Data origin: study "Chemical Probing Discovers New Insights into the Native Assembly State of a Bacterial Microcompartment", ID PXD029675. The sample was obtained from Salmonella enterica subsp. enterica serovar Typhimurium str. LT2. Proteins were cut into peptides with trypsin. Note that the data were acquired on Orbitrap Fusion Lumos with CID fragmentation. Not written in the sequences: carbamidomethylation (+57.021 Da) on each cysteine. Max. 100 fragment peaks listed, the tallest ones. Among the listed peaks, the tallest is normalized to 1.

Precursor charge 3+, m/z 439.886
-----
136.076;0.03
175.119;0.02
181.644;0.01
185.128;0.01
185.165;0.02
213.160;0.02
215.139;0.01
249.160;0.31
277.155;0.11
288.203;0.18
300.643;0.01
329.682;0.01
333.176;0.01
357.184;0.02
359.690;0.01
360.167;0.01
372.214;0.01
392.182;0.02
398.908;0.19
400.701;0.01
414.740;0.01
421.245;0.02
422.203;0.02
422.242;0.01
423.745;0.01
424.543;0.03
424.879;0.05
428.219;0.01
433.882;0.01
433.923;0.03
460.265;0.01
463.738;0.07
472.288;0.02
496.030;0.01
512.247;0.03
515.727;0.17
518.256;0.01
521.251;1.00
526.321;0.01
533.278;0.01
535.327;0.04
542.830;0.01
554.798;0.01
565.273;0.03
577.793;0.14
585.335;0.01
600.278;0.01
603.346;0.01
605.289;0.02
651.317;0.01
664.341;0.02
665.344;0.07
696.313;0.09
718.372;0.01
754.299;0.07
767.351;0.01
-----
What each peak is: immonium Y (136.076); y1 (175.119); a2 (249.160); b2 (277.155); y2 (288.203); b5++ (300.643); b6++ (357.184); y6++ (359.690); b3 (392.182); b7++ (400.701); y7++ (428.219); precursor-H2O+++ (433.882); y8++ (463.738); y9-H2O++ (512.247); b9++ (515.727); y4 (518.256); y9++ (521.251); y10++ (577.793); b5 (600.278); y5 (605.289); y6 (718.372)
First choice: YIDAHLSDDLR (confidence 99%)
Molecular formula: C57H88N16O20
Theoretical neutral mass: 1316.6361 Da
Bond coverage: 9 of 10
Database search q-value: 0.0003
Neutral mass: 1316.636 Da
Residues whose order the peaks leave open: none